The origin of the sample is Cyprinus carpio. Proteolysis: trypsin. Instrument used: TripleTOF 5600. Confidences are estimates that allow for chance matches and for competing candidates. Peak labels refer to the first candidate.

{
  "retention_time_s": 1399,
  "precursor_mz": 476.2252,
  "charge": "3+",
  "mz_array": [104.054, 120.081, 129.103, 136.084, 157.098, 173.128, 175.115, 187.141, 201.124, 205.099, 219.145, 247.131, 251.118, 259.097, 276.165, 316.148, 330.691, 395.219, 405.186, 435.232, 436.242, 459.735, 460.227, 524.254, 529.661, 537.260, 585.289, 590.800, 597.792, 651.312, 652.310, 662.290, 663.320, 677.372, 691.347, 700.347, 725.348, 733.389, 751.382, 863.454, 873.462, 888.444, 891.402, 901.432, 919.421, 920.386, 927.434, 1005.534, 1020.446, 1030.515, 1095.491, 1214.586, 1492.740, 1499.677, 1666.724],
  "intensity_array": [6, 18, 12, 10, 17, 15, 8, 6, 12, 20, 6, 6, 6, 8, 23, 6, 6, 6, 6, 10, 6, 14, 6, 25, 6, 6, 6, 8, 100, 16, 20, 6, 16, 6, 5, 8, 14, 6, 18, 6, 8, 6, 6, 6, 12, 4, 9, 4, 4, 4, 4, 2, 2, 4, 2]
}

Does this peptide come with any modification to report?
Nope.

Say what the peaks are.
y2 +TR at 276.165, y5²⁺ +VRE at 330.691, y6²⁺ +E at 395.219, y7²⁺ +E at 459.735, y8²⁺ +E at 524.254, y9²⁺ +F at 597.792, y10²⁺ +M at 663.320, y7-NH3 at 901.432, a2 at 205.099, immonium M at 104.054, immonium F at 120.081

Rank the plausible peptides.
- TMFEEEVRETR: near certain

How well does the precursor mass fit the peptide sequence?
Theory gives m/z 476.2259; the error is then -1.4 ppm.

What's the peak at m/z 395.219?
m/z 395.219 is y6²⁺: the last 6 residues (EVRETR), charge 2+.